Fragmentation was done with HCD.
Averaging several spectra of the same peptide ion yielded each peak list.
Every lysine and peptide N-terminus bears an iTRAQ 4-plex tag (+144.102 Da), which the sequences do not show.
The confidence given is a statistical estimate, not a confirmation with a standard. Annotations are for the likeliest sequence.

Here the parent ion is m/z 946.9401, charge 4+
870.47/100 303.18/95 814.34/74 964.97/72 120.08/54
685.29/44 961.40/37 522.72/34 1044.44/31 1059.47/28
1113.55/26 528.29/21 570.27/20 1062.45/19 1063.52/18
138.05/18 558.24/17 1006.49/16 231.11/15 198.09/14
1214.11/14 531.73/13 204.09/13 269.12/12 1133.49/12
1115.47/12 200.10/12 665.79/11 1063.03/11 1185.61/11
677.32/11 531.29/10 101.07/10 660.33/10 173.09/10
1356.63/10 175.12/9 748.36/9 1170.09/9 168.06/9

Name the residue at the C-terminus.
Arginine, written R.

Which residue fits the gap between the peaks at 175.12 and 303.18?
The match is glutamine (Q): gap 128.06, residue mass 128.06.

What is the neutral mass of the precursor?
Neutral mass: 3783.731 Da; formula: (m/z − 1.00728) × 4.

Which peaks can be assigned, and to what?
immonium Q 101.07
immonium F 120.08
int. TA 173.09
y1 175.12
int. AQ 200.10
y2 303.18
y4 531.29
b3 570.27
y5 660.33
b4 685.29
b5 814.34
y7 870.47
b6 961.40
y16 2+ 964.97
y17-H3PO4 2+ 1006.49
b7-H2O 1044.44
b7 1062.45
y18-H3PO4 2+ 1063.03
y18-H3PO4 2+ iso1 1063.52
y19-H3PO4 2+ 1113.55
b8-H2O 1115.47
b8 1133.49
y20-H3PO4 2+ 1170.09
y10 1185.61

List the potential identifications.
1. YFDDEFTAQSITIT[+79.9663]PPDRYDSLDPLELDQR [98%]

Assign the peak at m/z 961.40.
What appears at m/z 961.40 is b6, namely the first 6 residues (YFDDEF), charge 1+.